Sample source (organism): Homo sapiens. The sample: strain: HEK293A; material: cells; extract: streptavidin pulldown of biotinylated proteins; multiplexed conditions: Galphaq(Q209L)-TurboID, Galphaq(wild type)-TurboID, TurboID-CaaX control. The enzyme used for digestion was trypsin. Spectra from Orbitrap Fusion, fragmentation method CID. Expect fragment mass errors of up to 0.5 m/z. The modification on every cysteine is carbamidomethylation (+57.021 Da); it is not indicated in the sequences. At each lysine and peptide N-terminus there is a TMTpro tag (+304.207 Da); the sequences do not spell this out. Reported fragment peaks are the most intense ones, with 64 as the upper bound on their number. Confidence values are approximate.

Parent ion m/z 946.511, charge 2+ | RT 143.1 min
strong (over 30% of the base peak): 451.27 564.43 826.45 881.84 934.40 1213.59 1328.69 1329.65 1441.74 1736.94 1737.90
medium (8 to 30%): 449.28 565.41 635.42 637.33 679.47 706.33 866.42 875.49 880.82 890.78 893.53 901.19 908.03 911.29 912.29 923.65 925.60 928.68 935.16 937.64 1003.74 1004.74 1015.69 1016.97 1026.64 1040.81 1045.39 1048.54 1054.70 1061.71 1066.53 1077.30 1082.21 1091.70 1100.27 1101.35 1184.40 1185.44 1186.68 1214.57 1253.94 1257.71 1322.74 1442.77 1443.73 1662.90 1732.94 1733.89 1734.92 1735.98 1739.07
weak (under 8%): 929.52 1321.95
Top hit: GSWACSIFDLK
Certainty: 99%
Modified residues: only the fixed ones
Formula: C74[13C]14H136N16[15N]4O23S
Matched intensity: 49%
From protein: Dedicator of cytokinesis protein 7 (DOCK7, Q96N67)
Taxon: Homo sapiens
Neutral mass: 1891.007 Da
Order not shown by the fragments: G1-S2, S6-I7
Peak labels:
| m/z | ion |
|---|---|
| 449.28 | b_2 |
| 451.27 | y_1 |
| 564.43 | y_2 |
| 565.41 | y_2 iso1 |
| 635.42 | b_3 |
| 679.47 | y_3 |
| 706.33 | b_4 |
| 826.45 | y_4 |
| 866.42 | b_5 |
| 937.64 | prec-H2O^2+ |
| 1026.64 | y_6 |
| 1048.54 | b_7-H2O |
| 1066.53 | b_7 |
| 1186.68 | y_7 |
| 1213.59 | b_8 |
| 1214.57 | b_8 iso1 |
| 1257.71 | y_8 |
| 1328.69 | b_9 |
| 1329.65 | b_9 iso1 |
| 1441.74 | b_10 |
| 1442.77 | b_10 iso1 |
| 1443.73 | y_9 |